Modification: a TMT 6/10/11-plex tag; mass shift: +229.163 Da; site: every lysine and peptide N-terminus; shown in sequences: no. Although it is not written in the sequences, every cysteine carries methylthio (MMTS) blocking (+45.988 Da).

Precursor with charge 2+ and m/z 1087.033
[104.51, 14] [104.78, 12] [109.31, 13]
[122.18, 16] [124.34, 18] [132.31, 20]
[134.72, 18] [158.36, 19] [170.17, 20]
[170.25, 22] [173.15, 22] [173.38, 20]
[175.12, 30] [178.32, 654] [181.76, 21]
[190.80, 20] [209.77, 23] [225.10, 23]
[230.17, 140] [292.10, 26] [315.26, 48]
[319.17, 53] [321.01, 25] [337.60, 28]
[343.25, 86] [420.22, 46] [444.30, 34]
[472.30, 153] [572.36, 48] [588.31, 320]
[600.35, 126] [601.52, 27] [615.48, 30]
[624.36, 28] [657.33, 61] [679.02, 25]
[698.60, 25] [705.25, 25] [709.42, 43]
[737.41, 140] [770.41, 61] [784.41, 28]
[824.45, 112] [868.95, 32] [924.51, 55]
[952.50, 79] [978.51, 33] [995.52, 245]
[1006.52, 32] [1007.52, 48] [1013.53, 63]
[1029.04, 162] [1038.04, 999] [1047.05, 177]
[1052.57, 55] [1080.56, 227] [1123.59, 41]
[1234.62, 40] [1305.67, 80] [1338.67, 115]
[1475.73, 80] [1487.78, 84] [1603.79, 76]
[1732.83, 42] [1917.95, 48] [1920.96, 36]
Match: LEQHSQQPQLS(ph)PATSGR
Posterior probability: 99%
Other contenders: -
Mods: phosphorylation on S11
Chemical formula: C85[13C]4H147N27[15N]O33P
Theoretical neutral mass: 2172.0528 Da
Backbone bonds with an ion: 12 of 16
Protein: Torsin-1A-interacting protein 1 (Tor1aip1, Q921T2)
Organism: Mus musculus
Observed mass: 2172.051 Da
Stretches of unproven order: P8-Q9, L10-S11, P12-A13, S15-G16
Peak assignments: {"y(1)": 175.12, "internal HS": 225.10, "tag ion": 230.17, "a(1)": 315.26, "y(3)": 319.17, "b(1)": 343.25, "y(4)": 420.22, "a(2)": 444.30, "b(2)": 472.30, "a(3)": 572.36, "y(6)": 588.31, "b(3)": 600.35, "y(7)-H3PO4": 657.33, "a(4)": 709.42, "b(4)": 737.41, "y(8)-H3PO4": 770.41, "b(5)": 824.45, "a(6)": 924.51, "b(6)": 952.50, "y(10)-H3PO4": 995.52, "precursor-H3PO4++": 1038.04, "a(7)": 1052.57, "b(7)": 1080.56, "y(11)-H3PO4": 1123.59, "b(9)": 1305.67, "y(13)-H3PO4": 1338.67, "y(14)-H3PO4": 1475.73, "b(11)-H3PO4": 1487.78, "y(15)-H3PO4": 1603.79, "y(16)-H3PO4": 1732.83}

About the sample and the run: This sample is of Mus musculus origin. The sample: strain: C57BL/6J; material: quadriceps muscle; extract: TiO2 phosphopeptide enrichment (acetyl-lysine flow-through); sex: female; mixed groups: young, aged, aged + Corylin, pooled reference. Proteins were cut into peptides with trypsin. The data come from Orbitrap Fusion Lumos.